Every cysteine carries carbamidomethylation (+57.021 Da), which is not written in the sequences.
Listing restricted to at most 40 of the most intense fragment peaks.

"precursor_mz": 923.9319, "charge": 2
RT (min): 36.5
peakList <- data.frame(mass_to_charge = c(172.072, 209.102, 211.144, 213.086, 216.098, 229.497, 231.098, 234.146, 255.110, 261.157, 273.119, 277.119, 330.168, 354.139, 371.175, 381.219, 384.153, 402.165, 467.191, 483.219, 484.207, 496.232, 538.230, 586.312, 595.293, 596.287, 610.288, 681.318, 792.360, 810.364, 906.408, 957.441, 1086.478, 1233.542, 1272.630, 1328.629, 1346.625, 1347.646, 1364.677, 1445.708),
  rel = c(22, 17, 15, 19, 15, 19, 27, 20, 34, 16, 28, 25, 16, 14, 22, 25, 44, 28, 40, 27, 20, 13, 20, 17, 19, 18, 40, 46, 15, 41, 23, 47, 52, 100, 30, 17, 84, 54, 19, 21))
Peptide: GNTEVLFEFEANDFSK [high, 99%]
Modifications: none
Formula: C83H119N19O29
Calculated mass: 1845.8421 Da
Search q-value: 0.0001
Measured neutral mass: 1845.849 Da
Order not shown by the fragments: G1-N2, S15-K16
Peak identities: 172.072 = b2; 213.086 = internal-TE-18; 216.098 = internal-NT; 231.098 = internal-TE; 234.146 = y2; 255.110 = b3-18; 273.119 = b3; 277.119 = internal-FE; 330.168 = internal-TEV; 381.219 = y3; 384.153 = b4-18; 402.165 = b4; 483.219 = b5-18; 484.207 = b5-17; 496.232 = y4; 610.288 = y5; 681.318 = y6; 792.360 = y7-18; 810.364 = y7; 957.441 = y8; 1086.478 = y9; 1233.542 = y10; 1328.629 = y11-18; 1346.625 = y11; 1445.708 = y12

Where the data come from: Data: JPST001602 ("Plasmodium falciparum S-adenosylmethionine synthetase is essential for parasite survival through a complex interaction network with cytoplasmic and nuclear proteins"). Recorded for this sample: organism: Plasmodium falciparum; strain: NF54; extract: streptavidin pull-down of biotinylated proteins; method: nanoLC-MS/MS Orbitrap Exploris 480 DDA positive mode. The peptides come from proteins digested with trypsin. Fragmentation: HCD.